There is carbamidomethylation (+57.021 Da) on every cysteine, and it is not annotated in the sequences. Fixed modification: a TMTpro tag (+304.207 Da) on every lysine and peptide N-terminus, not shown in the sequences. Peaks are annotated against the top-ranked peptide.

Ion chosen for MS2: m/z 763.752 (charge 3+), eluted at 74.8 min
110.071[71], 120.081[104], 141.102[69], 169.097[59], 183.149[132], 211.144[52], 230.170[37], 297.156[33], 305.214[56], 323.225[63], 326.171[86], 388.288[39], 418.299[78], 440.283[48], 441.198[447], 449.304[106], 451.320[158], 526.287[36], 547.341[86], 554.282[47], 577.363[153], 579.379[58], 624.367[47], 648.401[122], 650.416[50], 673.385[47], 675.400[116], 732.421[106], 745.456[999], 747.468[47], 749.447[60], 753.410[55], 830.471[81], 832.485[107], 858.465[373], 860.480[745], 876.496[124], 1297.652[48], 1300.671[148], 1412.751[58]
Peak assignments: 451.320 -> y1; 579.379 -> y2; 650.416 -> y3; 747.468 -> y4; 418.299 -> b1; 547.341 -> b2; 675.400 -> b3; 732.421 -> b4; 860.480 -> b5; 1412.751 -> y10-NH3; 832.485 -> a5; 297.156 -> internal PAQ; 326.171 -> internal PID; 305.214 -> whole tag
ID: LEQGQPIDD[Dehydrated]LM[Oxidation]PAQK (0.25); LEQGQPID[Dehydrated]DLM[Oxidation]PAQK (0.25); another sequence or form (0.50)
The doubt is over which residue is modified.
Observed mass: 2288.234 Da

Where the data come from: Species sampled: Rattus norvegicus. The sample: material: hippocampus; time: aged (70 weeks old at start); tmt mix: ethanol gavage and water gavage rats; fraction: 22. Protease: trypsin. The instrument was Q Exactive HF.